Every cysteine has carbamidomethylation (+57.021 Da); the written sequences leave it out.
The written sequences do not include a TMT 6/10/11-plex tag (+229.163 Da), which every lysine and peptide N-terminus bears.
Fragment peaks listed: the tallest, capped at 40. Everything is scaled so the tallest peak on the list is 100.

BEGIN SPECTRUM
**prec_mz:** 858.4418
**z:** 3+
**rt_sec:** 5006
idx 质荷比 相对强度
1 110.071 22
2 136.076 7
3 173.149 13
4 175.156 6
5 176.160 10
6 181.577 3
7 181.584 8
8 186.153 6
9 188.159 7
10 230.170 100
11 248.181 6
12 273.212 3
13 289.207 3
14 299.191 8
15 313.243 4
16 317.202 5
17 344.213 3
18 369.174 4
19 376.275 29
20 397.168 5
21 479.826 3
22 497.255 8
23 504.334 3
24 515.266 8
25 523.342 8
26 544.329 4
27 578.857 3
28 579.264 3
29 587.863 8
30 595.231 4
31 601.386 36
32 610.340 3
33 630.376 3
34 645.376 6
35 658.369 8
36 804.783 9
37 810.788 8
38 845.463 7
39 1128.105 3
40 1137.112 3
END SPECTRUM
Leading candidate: SM[Oxidation]DLIGLNDDES[Phospho]KPQK (about even, 50%) or S[Phospho]M[Oxidation]DLIGLNDDESKPQK (about even, 40%)
Taxon: Plasmodium falciparum
Neutral mass: 2572.304 Da
Ions assigned, assuming the first:
376.275 y1 +K
504.334 y2 +Q
601.386 y3 +P
479.826 y4(2+) +K
317.202 b1 +S
579.264 b3 +M[Oxidation]D
578.857 y6-H3PO4(2+)
515.266 b3-CH4SO
289.207 a1
230.170 intact tag

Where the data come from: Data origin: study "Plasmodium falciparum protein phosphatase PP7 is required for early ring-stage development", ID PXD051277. Source species: Plasmodium falciparum 3D7. Recorded for this sample: strain: 3D7 DiCre PP7-HA:loxP; material: schizonts (saponin-lysed parasite pellet); medium: RPMI 1640 with Albumax II in human erythrocytes; extract: SMOAC phosphopeptide enrichment, basic reversed-phase fractionation; tmt channels: vehicle (DMSO) vs rapamycin-induced PP7 disruption, 5 each; fraction: fraction 4. Digestion: trypsin. The instrument was Orbitrap Eclipse, and the fragmentation method was HCD.